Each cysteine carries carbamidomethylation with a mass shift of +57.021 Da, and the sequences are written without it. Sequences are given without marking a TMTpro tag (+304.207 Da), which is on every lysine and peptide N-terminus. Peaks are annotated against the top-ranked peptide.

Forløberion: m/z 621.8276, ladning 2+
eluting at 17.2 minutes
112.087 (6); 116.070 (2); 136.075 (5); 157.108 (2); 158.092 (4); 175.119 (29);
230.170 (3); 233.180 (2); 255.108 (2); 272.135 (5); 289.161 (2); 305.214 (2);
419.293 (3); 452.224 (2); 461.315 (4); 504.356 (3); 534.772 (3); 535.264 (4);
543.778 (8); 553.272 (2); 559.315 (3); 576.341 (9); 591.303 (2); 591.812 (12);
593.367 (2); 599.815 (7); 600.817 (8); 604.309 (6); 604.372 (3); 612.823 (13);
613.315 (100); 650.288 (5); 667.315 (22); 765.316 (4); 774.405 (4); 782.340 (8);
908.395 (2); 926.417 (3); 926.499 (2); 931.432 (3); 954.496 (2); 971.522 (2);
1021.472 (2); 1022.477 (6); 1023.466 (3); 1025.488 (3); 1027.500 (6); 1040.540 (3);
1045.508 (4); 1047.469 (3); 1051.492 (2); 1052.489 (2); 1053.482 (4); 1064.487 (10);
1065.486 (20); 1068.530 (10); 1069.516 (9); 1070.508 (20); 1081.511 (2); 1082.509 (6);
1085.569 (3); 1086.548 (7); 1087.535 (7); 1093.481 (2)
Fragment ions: y1 +R at 175.119, y2 +N at 289.161, y3 +Y at 452.224, y4 +T at 553.272, y5 +N at 667.315, y6 +D at 782.340, b1 +R at 461.315, b2 +D at 576.341, b5 +NTY at 954.496, b6 +N at 1068.530, b6^2 at 534.772, y1-18 at 157.108, y1-17 at 158.092, y2-17 at 272.135, y4-18 at 535.264, y5-17 at 650.288, y6-17 at 765.316, b2-17 at 559.315, b4-17 at 774.405, a5 at 926.499, a6 at 1040.540, parent-18^2 at 612.823, parent-17^2 at 613.315, immonium R-17 at 112.087, immonium Y at 136.075, intact tag at 305.214
Peptide candidates:
  RDNTYNR [firm]
PTMs: only the fixed ones; Mass error: -2.5 ppm; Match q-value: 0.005; Protein's organism: Homo sapiens; Measured neutral mass: 1241.641 Da; Cleavage: one end was not made by the enzyme; Residues the ladder does not order: none

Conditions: The sample under study is from Homo sapiens. Enzyme used for proteolysis: trypsin. Instrument: Orbitrap Exploris 480; fragmentation: HCD.